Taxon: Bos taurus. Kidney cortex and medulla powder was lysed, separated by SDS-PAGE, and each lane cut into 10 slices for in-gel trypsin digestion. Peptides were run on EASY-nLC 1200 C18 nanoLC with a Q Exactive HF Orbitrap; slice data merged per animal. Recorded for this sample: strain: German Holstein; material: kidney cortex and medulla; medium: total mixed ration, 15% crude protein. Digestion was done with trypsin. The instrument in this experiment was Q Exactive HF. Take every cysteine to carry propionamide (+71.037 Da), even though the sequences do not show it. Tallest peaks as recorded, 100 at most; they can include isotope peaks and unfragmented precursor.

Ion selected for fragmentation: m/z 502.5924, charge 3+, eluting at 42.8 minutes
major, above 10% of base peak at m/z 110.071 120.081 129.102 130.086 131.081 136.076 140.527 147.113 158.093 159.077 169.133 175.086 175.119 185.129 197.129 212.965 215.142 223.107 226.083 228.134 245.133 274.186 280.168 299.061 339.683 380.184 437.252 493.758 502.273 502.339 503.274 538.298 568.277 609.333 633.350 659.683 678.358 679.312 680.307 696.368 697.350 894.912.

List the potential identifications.
EPVQNEISATYVR
ID confidence: almost certain, 99%

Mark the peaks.
175.119 y1+, 274.186 y2+, 437.252 y3+, 538.298 y4+, 609.333 y5+, 696.368 y6+, 568.277 b5+, 158.093 y1-NH3+, 678.358 y6-H2O+, 339.683 y6-H2O++, 679.312 b6-H2O+, 131.081 int SA-CO, 159.077 int SA, 169.133 int PV-CO, 197.129 int PV, 228.134 int VQ, 136.076 imm Y

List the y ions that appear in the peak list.
y1, y2, y3, y4, y5 and y6.